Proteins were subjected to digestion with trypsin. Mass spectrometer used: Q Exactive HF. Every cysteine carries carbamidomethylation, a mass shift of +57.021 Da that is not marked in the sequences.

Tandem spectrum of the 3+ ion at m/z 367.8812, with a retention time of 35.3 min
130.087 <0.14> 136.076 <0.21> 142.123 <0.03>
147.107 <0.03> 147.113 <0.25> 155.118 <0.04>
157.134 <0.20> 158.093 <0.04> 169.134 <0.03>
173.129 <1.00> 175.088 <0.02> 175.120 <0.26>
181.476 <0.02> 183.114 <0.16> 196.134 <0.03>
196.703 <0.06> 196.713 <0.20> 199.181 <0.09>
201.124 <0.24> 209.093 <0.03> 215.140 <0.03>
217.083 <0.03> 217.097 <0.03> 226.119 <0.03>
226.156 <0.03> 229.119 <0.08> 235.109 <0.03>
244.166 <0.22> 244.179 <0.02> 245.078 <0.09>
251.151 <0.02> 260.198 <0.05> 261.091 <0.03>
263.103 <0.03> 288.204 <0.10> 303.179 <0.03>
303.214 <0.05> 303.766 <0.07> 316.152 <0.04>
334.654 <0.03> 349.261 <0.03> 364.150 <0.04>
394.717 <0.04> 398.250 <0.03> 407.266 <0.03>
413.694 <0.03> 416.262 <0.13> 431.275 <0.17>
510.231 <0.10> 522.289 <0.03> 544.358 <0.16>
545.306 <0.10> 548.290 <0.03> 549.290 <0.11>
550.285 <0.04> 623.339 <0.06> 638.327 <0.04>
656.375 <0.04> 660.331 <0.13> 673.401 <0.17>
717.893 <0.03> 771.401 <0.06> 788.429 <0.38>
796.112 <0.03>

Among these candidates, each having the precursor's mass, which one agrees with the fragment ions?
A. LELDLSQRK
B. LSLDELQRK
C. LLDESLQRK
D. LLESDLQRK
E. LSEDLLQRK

Answer: B
b and y ions matched in the spectrum: 3 for A, 8 for B, 4 for C, 4 for D and 5 for E.

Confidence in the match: 99%
Peaks accounted for: 147.113 is y1 +K | 303.214 is y2 +R | 431.275 is y3 +Q | 544.358 is y4 +L | 673.401 is y5 +E | 788.429 is y6 +D | 394.717 is y6^2+ | 201.124 is b2 +LS | 130.087 is y1-17 | 656.375 is y5-17 | 771.401 is y6-17 | 183.114 is b2-18 | 173.129 is a2 | 217.083 is internal DE-28 | 229.119 is internal LD | 245.078 is internal DE | 316.152 is internal SLD | 398.250 is internal LQR